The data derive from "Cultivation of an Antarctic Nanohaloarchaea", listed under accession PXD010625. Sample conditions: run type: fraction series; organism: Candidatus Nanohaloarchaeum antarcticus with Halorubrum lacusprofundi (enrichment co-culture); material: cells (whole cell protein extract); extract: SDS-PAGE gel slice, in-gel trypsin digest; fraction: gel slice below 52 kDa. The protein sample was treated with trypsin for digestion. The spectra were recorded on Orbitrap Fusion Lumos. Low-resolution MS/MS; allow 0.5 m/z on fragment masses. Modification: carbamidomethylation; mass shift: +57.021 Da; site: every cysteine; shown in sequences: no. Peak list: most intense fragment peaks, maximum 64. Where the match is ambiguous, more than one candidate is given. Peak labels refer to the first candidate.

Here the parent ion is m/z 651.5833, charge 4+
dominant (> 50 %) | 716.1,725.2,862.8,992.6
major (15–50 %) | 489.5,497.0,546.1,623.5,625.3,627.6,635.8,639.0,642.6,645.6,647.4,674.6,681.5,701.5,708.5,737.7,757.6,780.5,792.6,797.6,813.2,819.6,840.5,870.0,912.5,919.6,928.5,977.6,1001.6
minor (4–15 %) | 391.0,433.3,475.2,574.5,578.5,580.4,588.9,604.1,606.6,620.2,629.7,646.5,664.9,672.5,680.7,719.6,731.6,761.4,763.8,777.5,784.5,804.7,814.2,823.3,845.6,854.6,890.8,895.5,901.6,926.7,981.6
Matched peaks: 580.4 y5, 780.5 y7 +SL, 895.5 y8 +D, 992.6 y9 +P, 497.0 y9²⁺, 757.6 y14²⁺, 840.5 b8, 977.6 b9 +H, 489.5 b9²⁺, 546.1 b10²⁺ +I, 574.5 b11²⁺ +G, 639.0 b12²⁺ +E, 674.6 b13²⁺ +A, 725.2 b14²⁺ +T, 912.5 b17²⁺ +YPD, 708.5 b7-NH3, 716.1 b14-H2O²⁺, 797.6 y22³⁺ or b15-H2O²⁺, 647.4 prec-H2O⁴⁺
Suggested sequence: RGVDVVVDHIGEATYPDSLKSM(ox)AK, probability 0.99
Mods: oxidation on M22 | Formula: C112H183N31O38S | Error: -0.8 ppm | Intensity explained: 47% | Residues the ladder does not order: R1-D8, S18-L19, K20-K24